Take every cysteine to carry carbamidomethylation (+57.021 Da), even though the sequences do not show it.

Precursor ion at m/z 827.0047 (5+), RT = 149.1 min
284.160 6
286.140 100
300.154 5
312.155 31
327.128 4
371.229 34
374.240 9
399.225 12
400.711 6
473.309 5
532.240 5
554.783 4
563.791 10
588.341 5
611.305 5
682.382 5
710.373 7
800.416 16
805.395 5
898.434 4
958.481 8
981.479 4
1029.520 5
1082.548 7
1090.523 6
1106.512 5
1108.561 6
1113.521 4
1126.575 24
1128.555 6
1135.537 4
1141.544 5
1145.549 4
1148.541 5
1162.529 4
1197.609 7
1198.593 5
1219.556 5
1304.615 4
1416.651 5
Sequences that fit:
1) VEGLPDVPTFGEMGLKEPNDPAWYGLVAPAGTPDDVINK with a sodium ion in place of a proton (+21.982 Da) (unlocalised) [tentative]
Neutral mass: 4129.987 Da
Peak assignments:
286.14  b3
300.15  int. EGL
312.16  int. PDV
371.23  a4
374.24  y3
399.23  b4
400.71  y7²⁺
473.31  y4
532.24  int. PTFGE
554.78  y11-H2O²⁺
563.79  y11²⁺
588.34  y5
611.31  b6
682.38  a7
710.37  b7
800.42  y7
958.48  y9
1029.52  y10
1108.56  y11-H2O
1126.58  y11
1197.61  y12

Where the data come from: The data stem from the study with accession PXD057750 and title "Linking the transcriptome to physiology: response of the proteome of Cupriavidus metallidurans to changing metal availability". Biological source: Cupriavidus metallidurans CH34. Experimental condition: medium: Tris-buffered mineral salt medium with sodium gluconate. Protease used: trypsin. Fragmentation was carried out by HCD, with Orbitrap Exploris 480 as the instrument.